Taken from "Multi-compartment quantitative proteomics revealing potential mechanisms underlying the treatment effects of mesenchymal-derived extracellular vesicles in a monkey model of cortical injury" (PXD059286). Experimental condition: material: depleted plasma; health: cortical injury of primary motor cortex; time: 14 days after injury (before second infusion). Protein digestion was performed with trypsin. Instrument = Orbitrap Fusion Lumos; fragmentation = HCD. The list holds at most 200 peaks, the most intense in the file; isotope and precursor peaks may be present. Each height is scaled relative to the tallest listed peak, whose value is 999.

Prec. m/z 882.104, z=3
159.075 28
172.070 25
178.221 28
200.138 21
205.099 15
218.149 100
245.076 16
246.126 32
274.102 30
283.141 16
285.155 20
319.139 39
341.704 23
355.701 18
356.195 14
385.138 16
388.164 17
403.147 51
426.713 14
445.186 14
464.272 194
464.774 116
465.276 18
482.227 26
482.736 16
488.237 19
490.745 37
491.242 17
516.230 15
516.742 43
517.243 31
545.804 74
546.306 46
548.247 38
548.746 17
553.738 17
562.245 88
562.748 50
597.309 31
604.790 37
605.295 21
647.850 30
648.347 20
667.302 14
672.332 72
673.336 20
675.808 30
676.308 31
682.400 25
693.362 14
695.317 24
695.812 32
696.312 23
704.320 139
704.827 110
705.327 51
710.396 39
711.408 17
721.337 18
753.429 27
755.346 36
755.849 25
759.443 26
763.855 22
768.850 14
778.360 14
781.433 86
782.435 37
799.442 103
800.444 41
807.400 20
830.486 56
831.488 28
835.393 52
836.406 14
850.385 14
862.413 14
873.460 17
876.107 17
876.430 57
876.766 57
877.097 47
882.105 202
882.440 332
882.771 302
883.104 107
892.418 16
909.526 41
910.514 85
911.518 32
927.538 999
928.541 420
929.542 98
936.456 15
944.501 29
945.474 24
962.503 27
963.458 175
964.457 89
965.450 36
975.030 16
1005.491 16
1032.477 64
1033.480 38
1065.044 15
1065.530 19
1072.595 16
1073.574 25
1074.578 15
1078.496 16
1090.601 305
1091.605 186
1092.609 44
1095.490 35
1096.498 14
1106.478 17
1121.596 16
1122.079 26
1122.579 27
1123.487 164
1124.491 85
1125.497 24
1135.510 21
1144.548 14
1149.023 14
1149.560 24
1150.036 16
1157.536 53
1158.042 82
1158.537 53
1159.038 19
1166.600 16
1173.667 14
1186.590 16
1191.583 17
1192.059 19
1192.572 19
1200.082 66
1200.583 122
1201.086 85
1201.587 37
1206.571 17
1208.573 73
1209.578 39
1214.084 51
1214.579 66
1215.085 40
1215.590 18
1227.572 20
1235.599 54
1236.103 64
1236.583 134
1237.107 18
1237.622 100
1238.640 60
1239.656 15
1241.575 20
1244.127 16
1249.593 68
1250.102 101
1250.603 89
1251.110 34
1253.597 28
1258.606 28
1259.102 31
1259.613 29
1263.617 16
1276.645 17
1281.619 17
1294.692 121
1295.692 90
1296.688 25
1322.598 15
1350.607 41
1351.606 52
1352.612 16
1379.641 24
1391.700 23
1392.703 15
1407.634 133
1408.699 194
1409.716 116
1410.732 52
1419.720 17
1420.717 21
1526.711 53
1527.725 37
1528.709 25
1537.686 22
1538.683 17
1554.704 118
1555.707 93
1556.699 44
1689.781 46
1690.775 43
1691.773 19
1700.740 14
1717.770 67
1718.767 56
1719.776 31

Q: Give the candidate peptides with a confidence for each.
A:
#1 TGDEIRYQC(+57.02)INGFYPATRGNIAK - high, 99%

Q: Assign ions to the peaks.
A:
mz,ion
159.075,b2
172.070,NG internal
200.138,y2-H2O
205.099,GF internal
218.149,y2
245.076,DE internal
274.102,b3
285.155,ING internal
319.139,NGF internal
356.195,GNIA internal
385.138,b4-H2O
388.164,C(+57.02)IN internal
403.147,b4
445.186,C(+57.02)ING internal
464.272,y9^2
464.774,y9^2 isotope
465.276,y9^2 2nd isotope
482.227,b8^2
488.237,a5
516.230,b5
545.804,y10^2
546.306,y10^2 isotope
553.738,b9-NH3^2
562.245,b9^2
562.748,b9^2 isotope
597.309,PATRGN internal
647.850,y12^2
648.347,y12^2 isotope
667.302,b11-NH3^2
672.332,b6
673.336,b6 isotope
675.808,b11^2
676.308,b11^2 isotope
695.317,b12-H2O^2
695.812,b12-NH3^2
696.312,b12-NH3^2 isotope
704.320,b12^2
704.827,b12^2 isotope
705.327,b12^2 2nd isotope
759.443,y7
768.850,b13-H2O^2
807.400,a7
830.486,y8
831.488,y8 isotope
835.393,b7
850.385,b14-H2O^2
876.107,precursor-H2O^3
876.430,precursor-NH3^3
876.766,precursor-NH3^3 isotope
877.097,precursor-NH3^3 2nd isotope
882.105,precursor^3
882.440,precursor^3 isotope
882.771,precursor^3 2nd isotope
883.104,precursor^3 3rd isotope
909.526,y9-H2O
910.514,y9-NH3
911.518,y9-NH3 isotope
927.538,y9
928.541,y9 isotope
929.542,y9 2nd isotope
963.458,b8
964.457,b8 isotope
1065.044,y18^2
1072.595,y10-H2O
1073.574,y10-NH3
1074.578,y10-NH3 isotope
1090.601,y10
1091.605,y10 isotope
1092.609,y10 2nd isotope
1095.490,a9
1096.498,a9 isotope
1123.487,b9
1124.491,b9 isotope
1125.497,b9 2nd isotope
1149.023,b20-NH3^2
1157.536,b20^2
1158.042,b20^2 isotope
1158.537,b20^2 2nd isotope
1159.038,b20^2 3rd isotope
1214.084,b21^2
1214.579,b21^2 isotope
1215.085,b21^2 2nd isotope
1215.590,b21^2 3rd isotope
1249.593,b22^2
1250.102,b22^2 isotope
1250.603,b22^2 2nd isotope
1251.110,b22^2 3rd isotope
1263.617,y22-NH3^2
1294.692,y12
1295.692,y12 isotope
1296.688,y12 2nd isotope
1350.607,b11
1351.606,b11 isotope
1352.612,b11 2nd isotope
1379.641,a12
1391.700,y13-NH3
1392.703,y13-NH3 isotope
1407.634,b12
1526.711,a13
1527.725,a13 isotope
1537.686,b13-NH3
1538.683,b13-NH3 isotope
1554.704,b13
1555.707,b13 isotope
1556.699,b13 2nd isotope
1689.781,a14
1690.775,a14 isotope
1691.773,a14 2nd isotope
1700.740,b14-NH3
1717.770,b14
1718.767,b14 isotope
1719.776,b14 2nd isotope

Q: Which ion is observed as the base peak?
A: m/z 927.538 is y9: the last 9 residues (PATRGNIAK), charge 1+.

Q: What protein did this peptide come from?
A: Complement factor H (CFH, H9H3P6), residues 286 to 308; the same sequence is also encoded elsewhere (other genes: 2).

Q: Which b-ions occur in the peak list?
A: b2, b3, b4, b5, b6, b7, b8, b9, b11, b12, b13, b14, b20, b21 and b22.